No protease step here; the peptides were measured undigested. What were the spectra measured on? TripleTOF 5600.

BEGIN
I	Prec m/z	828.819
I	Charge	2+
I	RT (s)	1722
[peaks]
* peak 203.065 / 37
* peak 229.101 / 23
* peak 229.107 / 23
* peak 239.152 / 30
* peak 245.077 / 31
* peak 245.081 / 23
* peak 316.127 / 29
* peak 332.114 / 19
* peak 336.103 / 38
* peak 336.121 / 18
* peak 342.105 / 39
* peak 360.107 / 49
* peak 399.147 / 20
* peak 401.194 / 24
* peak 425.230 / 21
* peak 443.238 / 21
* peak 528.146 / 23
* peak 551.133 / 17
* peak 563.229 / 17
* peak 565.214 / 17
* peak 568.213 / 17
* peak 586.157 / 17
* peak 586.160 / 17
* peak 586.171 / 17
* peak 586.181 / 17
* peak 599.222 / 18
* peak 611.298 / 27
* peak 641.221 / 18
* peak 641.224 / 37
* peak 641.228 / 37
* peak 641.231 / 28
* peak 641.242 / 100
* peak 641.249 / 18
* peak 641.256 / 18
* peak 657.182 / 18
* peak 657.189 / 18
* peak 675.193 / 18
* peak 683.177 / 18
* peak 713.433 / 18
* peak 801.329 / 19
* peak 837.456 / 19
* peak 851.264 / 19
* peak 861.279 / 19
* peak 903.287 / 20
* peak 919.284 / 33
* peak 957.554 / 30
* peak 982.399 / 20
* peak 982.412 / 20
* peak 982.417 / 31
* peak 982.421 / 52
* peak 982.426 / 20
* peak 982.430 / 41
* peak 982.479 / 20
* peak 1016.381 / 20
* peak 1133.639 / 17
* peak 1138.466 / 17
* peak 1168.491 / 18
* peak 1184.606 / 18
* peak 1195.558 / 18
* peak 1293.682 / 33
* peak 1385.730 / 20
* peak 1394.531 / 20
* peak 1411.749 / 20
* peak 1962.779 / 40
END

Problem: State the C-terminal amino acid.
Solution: Aspartate, written D.

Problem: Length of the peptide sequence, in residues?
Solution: It has 15 residues.

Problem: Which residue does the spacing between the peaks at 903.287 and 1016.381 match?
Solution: A gap of 113.094 fits leucine or isoleucine (L/I), residue mass 113.084.

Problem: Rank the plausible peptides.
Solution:
1. EDDEDAPMITGFSDD [very high, 99%]

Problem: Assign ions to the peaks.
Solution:
245.077: b2
332.114: a3
336.103: y3
360.107: b3
443.238: PMIT internal
586.160: b5-H2O
641.242: y6
657.189: b6-H2O
675.193: b6
903.287: b8
982.417: y9
1016.381: b9
1168.491: y11
1394.531: y13-H2O